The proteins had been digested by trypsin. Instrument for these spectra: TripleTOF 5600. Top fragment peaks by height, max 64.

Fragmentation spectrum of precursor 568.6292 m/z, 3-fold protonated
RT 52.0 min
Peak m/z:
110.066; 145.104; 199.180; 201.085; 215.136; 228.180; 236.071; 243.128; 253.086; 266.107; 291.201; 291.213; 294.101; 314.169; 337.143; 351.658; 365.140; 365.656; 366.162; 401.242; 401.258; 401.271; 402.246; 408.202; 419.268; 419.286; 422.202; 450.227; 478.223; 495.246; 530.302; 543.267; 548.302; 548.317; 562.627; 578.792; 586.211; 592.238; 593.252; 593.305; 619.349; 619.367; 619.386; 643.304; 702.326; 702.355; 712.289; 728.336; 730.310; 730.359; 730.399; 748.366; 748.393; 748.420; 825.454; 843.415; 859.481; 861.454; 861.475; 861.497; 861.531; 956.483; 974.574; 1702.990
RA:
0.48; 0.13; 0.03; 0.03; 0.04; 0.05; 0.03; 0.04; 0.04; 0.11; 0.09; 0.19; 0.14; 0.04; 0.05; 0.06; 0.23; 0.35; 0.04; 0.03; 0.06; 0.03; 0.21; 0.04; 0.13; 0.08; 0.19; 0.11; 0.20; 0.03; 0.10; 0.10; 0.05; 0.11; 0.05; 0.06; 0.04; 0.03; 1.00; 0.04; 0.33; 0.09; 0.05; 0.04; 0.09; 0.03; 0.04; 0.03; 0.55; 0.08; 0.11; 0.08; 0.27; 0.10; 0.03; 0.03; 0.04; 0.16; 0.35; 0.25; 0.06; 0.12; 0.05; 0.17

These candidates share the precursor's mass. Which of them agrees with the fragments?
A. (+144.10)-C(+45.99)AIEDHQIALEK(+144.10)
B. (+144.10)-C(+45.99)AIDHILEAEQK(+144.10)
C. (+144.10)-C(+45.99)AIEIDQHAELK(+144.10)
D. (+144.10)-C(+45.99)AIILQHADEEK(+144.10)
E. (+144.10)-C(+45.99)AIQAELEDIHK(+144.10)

Candidate B. Count of matched b and y ions: 4 for A, 18 for B, 4 for C, 4 for D and 4 for E.

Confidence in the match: 0.99
Peak annotations: 201.085 [int EA], 266.107 [a1], 291.213 [y1], 294.101 [b1], 314.169 [int LEA], 337.143 [a2], 365.140 [b2], 365.656 [b5^2+], 402.246 [y2-17], 419.268 [y2], 422.202 [b6^2+], 450.227 [a3], 478.223 [b3], 530.302 [y3-18], 543.267 [b8^2+], 548.317 [y3], 562.627 [precursor-18^3+], 578.792 [b9^2+], 593.252 [b4], 619.349 [y4], 643.304 [b10^2+], 712.289 [b5-18], 730.310 [b5], 730.399 [y5-18], 748.393 [y5], 861.475 [y6], 956.483 [b7], 974.574 [y7]